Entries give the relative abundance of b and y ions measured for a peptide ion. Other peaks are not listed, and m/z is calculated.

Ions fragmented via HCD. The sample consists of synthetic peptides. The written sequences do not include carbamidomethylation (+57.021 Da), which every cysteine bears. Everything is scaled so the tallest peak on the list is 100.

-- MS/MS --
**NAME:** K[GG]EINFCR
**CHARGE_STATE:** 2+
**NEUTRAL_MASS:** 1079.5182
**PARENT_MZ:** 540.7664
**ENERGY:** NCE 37
mass/charge, int %, Ion
175.119, 13, y(1)
335.150, 11, y(2)
372.188, 6, b(2)
482.218, 18, y(3)
485.272, 4, b(3)
596.261, 49, y(4)
709.345, 100, y(5)
838.388, 63, y(6)

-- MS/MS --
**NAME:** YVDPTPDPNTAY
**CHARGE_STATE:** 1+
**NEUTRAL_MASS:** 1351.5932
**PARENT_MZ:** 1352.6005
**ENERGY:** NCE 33
mass/charge, int %, Ion
182.081, 3, y(1)
253.118, 2, y(2)
263.139, 6, b(2)
354.166, 3, y(3)
378.166, 20, b(3)
468.209, 3, y(4)
475.219, 8, b(4)
565.262, 100, y(5)
576.266, 8, b(5)
680.289, 5, y(6)
777.341, 64, y(7)
788.346, 5, b(7)
878.389, 6, y(8)
975.442, 14, y(9)
999.442, 1, b(9)
1090.469, 3, y(10)
1171.527, 1, b(11)

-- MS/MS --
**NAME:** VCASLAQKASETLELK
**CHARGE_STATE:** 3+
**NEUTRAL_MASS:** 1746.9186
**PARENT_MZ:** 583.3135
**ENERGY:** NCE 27
mass/charge, int %, Ion
147.113, 6, y(1)
260.106, 26, b(2)
260.197, 9, y(2)
331.143, 5, b(3)
389.239, 1, y(3)
418.175, 1, b(4)
502.324, 1, y(4)
509.793, 2, y(9)++
573.822, 3, y(10)++
603.371, 3, y(5)
609.340, 9, y(11)++
665.882, 7, y(12)++
709.398, 27, y(13)++
730.355, 1, b(7)
732.414, 3, y(6)
744.917, 100, y(14)++
819.446, 8, y(7)
824.932, 56, y(15)++
890.483, 11, y(8)
1018.578, 5, y(9)
1146.636, 2, y(10)
1217.674, 2, y(11)

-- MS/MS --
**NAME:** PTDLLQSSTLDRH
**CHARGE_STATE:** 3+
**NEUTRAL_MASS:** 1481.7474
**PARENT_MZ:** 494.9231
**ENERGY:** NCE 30
mass/charge, int %, Ion
156.077, 15, y(1)
156.593, 5, y(2)++
199.108, 12, b(2)
312.178, 17, y(2)
314.135, 39, b(3)
321.172, 13, y(5)++
364.688, 12, y(6)++
408.204, 12, y(7)++
427.219, 100, b(4)
528.775, 10, y(9)++
540.289, 89, y(4)
585.317, 7, y(10)++
641.337, 50, y(5)
642.831, 13, y(11)++
664.346, 2, b(12)++
668.361, 12, b(6)
693.355, 22, y(12)++
728.369, 37, y(6)
755.393, 3, b(7)
815.401, 63, y(7)
943.473, 16, b(9)
1056.557, 4, b(10)

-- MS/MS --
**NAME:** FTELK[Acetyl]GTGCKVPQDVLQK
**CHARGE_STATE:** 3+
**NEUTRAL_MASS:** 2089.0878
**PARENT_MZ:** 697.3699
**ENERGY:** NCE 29
mass/charge, int %, Ion
147.113, 8, y(1)
244.166, 2, y(4)++
249.123, 20, b(2)
275.171, 10, y(2)
378.166, 13, b(3)
388.255, 9, y(3)
414.235, 23, y(7)++
463.769, 2, y(8)++
487.324, 11, y(4)
491.250, 6, b(4)
582.790, 1, b(10)++
602.351, 7, y(5)
632.324, 3, b(11)++
636.342, 7, y(11)++
661.356, 8, b(5)
686.866, 5, y(12)++
715.377, 67, y(13)++
730.409, 5, y(6)
800.430, 62, y(14)++
819.425, 2, b(7)
827.462, 100, y(7)
856.972, 39, y(15)++
921.493, 74, y(16)++
926.531, 12, y(8)
972.017, 32, y(17)++
972.498, 15, b(17)++
1036.477, 2, b(9)
1054.625, 2, y(9)
1164.572, 2, b(10)
1263.640, 7, b(11)
1271.678, 2, y(11)
1429.747, 2, y(13)

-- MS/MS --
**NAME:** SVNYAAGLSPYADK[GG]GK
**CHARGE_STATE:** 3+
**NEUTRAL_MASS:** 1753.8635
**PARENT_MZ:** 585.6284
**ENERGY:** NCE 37
mass/charge, int %, Ion
147.113, 5, y(1)
187.108, 42, b(2)
204.134, 14, y(2)
301.151, 29, b(3)
398.203, 2, y(6)++
446.272, 78, y(3)
446.730, 53, y(7)++
464.214, 15, b(4)
490.246, 11, y(8)++
535.251, 7, b(5)
561.299, 54, y(4)
606.288, 2, b(6)
632.336, 100, y(5)
663.310, 8, b(7)
776.376, 8, b(14)++
795.400, 63, y(6)
892.452, 91, y(7)
979.484, 33, y(8)
1092.568, 4, y(9)
1149.590, 11, y(10)
1220.627, 7, y(11)
1291.664, 4, y(12)

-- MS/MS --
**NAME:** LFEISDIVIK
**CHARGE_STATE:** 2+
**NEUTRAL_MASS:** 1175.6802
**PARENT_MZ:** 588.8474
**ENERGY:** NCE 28
mass/charge, int %, Ion
147.113, 6, y(1)
260.197, 7, y(2)
261.160, 55, b(2)
359.265, 7, y(3)
390.202, 26, b(3)
472.349, 6, y(4)
503.286, 2, b(4)
532.305, 7, y(9)++
587.376, 6, y(5)
674.408, 37, y(6)
705.345, 1, b(6)
787.492, 42, y(7)
916.535, 100, y(8)
1063.603, 16, y(9)

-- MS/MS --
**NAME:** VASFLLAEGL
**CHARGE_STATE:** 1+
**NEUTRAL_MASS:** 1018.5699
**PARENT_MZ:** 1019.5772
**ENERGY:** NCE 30
mass/charge, int %, Ion
132.102, 11, y(1)
171.113, 23, b(2)
189.123, 6, y(2)
258.145, 28, b(3)
318.166, 14, y(3)
389.203, 17, y(4)
405.213, 38, b(4)
502.287, 24, y(5)
518.297, 100, b(5)
615.371, 10, y(6)
631.381, 44, b(6)
702.419, 27, b(7)
831.461, 11, b(8)
888.483, 7, b(9)

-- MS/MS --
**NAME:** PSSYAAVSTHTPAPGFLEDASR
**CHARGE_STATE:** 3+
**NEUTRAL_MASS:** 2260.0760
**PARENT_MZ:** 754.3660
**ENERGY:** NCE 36
mass/charge, int %, Ion
175.119, 6, y(1)
185.092, 16, b(2)
272.124, 10, b(3)
333.188, 24, y(3)
435.187, 6, b(4)
448.215, 9, y(4)
496.246, 16, y(9)++
506.225, 3, b(5)
577.262, 16, b(6)
676.330, 5, b(7)
690.342, 21, y(6)
837.410, 6, y(7)
878.437, 1, y(17)++
894.432, 12, y(8)
991.484, 41, y(9)
1062.521, 9, y(10)
1082.519, 2, y(21)++
1159.574, 100, y(11)
1260.622, 18, y(12)
1270.606, 1, b(13)
1397.681, 6, y(13)
1498.729, 2, y(14)
1585.760, 6, y(15)

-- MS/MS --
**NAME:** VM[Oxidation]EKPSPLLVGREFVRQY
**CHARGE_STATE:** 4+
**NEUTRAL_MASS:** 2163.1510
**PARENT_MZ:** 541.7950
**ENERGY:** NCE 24
mass/charge, int %, Ion
182.081, 30, y(1)
247.111, 10, b(2)
393.197, 20, b(7)++
449.739, 40, b(8)++
492.949, 40, y(12)+++
506.281, 20, b(9)++
527.775, 40, y(8)++
577.309, 80, y(9)++
633.851, 100, y(10)++
640.023, 20, y(16)+++
689.035, 60, y(17)+++
690.393, 30, y(11)++
738.920, 20, y(12)++
830.962, 10, y(14)++

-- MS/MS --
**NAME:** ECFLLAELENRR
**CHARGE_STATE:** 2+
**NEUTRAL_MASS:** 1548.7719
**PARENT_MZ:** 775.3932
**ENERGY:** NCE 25
mass/charge, int %, Ion
175.119, 30, y(1)
290.081, 14, b(2)
331.220, 5, y(2)
437.149, 25, b(3)
444.238, 4, y(7)++
445.263, 44, y(3)
500.780, 5, y(8)++
550.233, 19, b(4)
557.322, 5, y(9)++
574.306, 5, y(4)
630.857, 15, y(10)++
663.317, 17, b(5)
687.390, 37, y(5)
710.872, 100, y(11)++
734.354, 8, b(6)
816.432, 6, y(6)
863.397, 19, b(7)
887.469, 17, y(7)
976.481, 4, b(8)
1000.553, 8, y(8)
1105.523, 10, b(9)
1260.706, 4, y(10)
1375.667, 14, b(11)

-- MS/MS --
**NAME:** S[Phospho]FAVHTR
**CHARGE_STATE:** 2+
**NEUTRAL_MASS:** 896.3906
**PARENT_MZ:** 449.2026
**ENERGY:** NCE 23
mass/charge, int %, Ion
175.119, 10, y(1)
256.651, 9, y(4)++
276.167, 27, y(2)
292.169, 43, y(5)++
315.074, 22, b(2)
365.703, 33, y(6)++
386.111, 46, b(3)
413.226, 88, y(3)
485.180, 6, b(4)
512.294, 100, y(4)
583.331, 54, y(5)
622.238, 4, b(5)
723.286, 1, b(6)
730.399, 4, y(6)

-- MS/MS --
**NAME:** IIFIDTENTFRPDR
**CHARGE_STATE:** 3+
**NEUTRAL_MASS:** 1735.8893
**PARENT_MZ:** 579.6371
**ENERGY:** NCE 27
mass/charge, int %, Ion
175.119, 2, y(1)
227.175, 13, b(2)
374.244, 3, b(3)
568.278, 10, y(9)++
625.792, 23, y(10)++
682.334, 20, y(11)++
755.868, 100, y(12)++
812.410, 8, y(13)++